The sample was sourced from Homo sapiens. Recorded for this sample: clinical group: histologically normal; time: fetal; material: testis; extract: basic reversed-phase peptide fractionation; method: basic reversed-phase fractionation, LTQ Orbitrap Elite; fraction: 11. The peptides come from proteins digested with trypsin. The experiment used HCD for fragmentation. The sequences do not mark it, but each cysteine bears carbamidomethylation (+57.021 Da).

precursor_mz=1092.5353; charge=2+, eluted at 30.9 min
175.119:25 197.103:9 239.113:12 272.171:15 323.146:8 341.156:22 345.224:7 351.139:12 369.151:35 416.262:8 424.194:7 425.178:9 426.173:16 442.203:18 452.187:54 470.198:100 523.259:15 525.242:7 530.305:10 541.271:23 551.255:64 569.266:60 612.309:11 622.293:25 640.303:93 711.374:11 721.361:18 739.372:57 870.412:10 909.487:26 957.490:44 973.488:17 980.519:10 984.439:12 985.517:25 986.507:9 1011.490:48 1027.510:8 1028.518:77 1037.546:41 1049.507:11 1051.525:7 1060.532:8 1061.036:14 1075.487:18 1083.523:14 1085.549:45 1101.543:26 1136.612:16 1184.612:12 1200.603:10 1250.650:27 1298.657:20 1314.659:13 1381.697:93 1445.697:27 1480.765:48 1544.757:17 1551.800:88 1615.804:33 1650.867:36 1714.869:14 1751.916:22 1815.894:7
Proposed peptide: SGSHTVAVMNVGAPAAGM[+15.9949]NAAVR
Reliability: strong
Lower-ranked matches: SGSHTVAVM[+15.9949]NVGAPAAGMNAAVR [very weak]
Precursor mass error: -0.7 ppm | Explained intensity: 75% | Bonds covered: 13 of 22 | Taxon: Homo sapiens | Residues the ladder does not order: S1-H4, G12-A13, P14-M18, A21-V22
What each peak is (first sequence):
470.198  b5
640.303  b7
1381.697  y15-CH4SO
1551.800  y17-CH4SO
551.255  b6-H2O
569.266  b6
739.372  b8
452.187  b5-H2O
1480.765  y16-CH4SO
1037.546  y12-CH4SO
1650.867  y18-CH4SO
369.151  b4
1615.804  y17
1445.697  y15
1250.650  y14-CH4SO
1101.543  y12
909.487  y10-CH4SO
175.119  y1
622.293  b7-H2O
541.271  a6
341.156  a4
1751.916  y19-CH4SO
721.361  b8-H2O
442.203  a5
973.488  y10
1544.757  y16
1136.612  y13-CH4SO
1714.869  y18
1061.036  precursor-CH4SO++ 13C
1083.523  b11
1314.659  y14
239.113  int HT
351.139  b4-H2O
711.374  a8
612.309  a7
530.305  y5
980.519  y11-CH4SO
1200.603  y13
870.412  b9
1060.532  precursor-CH4SO++
416.262  y4
345.224  y3